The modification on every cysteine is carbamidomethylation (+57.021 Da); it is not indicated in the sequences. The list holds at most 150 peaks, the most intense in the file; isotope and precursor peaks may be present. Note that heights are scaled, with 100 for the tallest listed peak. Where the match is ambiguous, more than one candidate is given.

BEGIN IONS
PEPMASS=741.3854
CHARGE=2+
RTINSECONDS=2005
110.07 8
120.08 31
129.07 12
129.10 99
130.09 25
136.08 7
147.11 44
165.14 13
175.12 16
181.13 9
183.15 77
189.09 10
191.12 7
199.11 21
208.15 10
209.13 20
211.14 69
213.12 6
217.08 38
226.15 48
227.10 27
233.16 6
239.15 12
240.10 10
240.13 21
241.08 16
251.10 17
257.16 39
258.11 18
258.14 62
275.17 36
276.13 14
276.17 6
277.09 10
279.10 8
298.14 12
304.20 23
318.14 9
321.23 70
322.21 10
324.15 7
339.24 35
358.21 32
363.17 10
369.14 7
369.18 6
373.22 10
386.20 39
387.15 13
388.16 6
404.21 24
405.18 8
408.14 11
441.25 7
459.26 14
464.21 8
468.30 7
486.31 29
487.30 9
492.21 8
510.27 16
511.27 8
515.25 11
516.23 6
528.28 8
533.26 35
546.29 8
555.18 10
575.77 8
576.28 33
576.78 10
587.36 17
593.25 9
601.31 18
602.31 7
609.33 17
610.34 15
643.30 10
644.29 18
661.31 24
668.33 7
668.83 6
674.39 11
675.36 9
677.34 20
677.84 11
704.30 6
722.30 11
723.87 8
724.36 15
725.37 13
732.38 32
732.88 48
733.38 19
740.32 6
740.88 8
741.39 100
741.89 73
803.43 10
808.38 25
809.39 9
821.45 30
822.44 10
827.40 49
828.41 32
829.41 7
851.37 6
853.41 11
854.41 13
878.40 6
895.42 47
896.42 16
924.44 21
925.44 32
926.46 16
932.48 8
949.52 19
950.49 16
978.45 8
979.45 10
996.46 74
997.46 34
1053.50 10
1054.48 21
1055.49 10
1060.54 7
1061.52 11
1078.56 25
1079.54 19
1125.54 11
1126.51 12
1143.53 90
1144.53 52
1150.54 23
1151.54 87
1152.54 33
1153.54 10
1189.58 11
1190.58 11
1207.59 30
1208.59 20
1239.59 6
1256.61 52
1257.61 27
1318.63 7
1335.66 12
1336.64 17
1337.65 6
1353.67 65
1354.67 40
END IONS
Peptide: KPLFTSFQEEQK
P(correct): 99%
Modifications: none
Elemental formula: C68H104N16O21
Error: +0.0 ppm
Matched intensity: 68%
Bonds covered: 11 of 11
Neutral mass: 1480.756 Da
Order taken from the database: none
Interpreted peaks:
F immonium 120.08
y1-H2O 129.10
y1-NH3 130.09
y1 147.11
PL-CO internal 183.15
TS internal 189.09
b2-H2O 208.15
b2-NH3 209.13
PL internal 211.14
b2 226.15
QE-H2O internal 240.10
y2-H2O 257.16
QE internal 258.11
y2-NH3 258.14
y2 275.17
FQ internal 276.13
b3-H2O 321.23
b3-NH3 322.21
b3 339.24
PLF internal 358.21
SFQ internal 363.17
QEE-H2O internal 369.14
y3-H2O 386.20
QEE internal 387.15
y3 404.21
PLFT internal 459.26
TSFQ internal 464.21
b4-H2O 468.30
b4 486.31
SFQE internal 492.21
y4-H2O 515.25
y4-NH3 516.23
y4 533.26
PLFTS internal 546.29
b5 587.36
y5-H2O 643.30
y5-NH3 644.29
y5 661.31
b11^2 668.33
b11^2 iso1 668.83
b6 674.39
y11^2 677.34
y11^2 iso1 677.84
p-H2O^2 732.38
p-NH3^2 732.88
p-NH3^2 iso1 733.38
p^2 741.39
p^2 iso1 741.89
y6 808.38
y6 iso1 809.39
b7 821.45
b7 iso1 822.44
y7-NH3 878.40
y7 895.42
y7 iso1 896.42
b8-NH3 932.48
b8 949.52
y8-H2O 978.45
y8-NH3 979.45
y8 996.46
y8 iso1 997.46
b9-H2O 1060.54
b9-NH3 1061.52
b9 1078.56
y9-H2O 1125.54
y9-NH3 1126.51
y9 1143.53
y9 iso1 1144.53
b10-H2O 1189.58
b10-H2O iso1 1190.58
b10 1207.59
b10 iso1 1208.59
y10-NH3 1239.59
y10 1256.61
y10 iso1 1257.61
b11-NH3 1318.63
b11 1335.66
y11-NH3 1336.64
y11-NH3 iso1 1337.65
y11 1353.67
y11 iso1 1354.67
Likely interfering peptide: TDIPEAEDVYATR, charge 2, m/z 740.35; its peaks: y1 175.12, b2 217.08, y5 609.33, y6 724.36, y8 924.44, y10 1150.54

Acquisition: The sample: run type: standard. Peptide fragmentation: HCD. Sample: chemically synthesised peptides.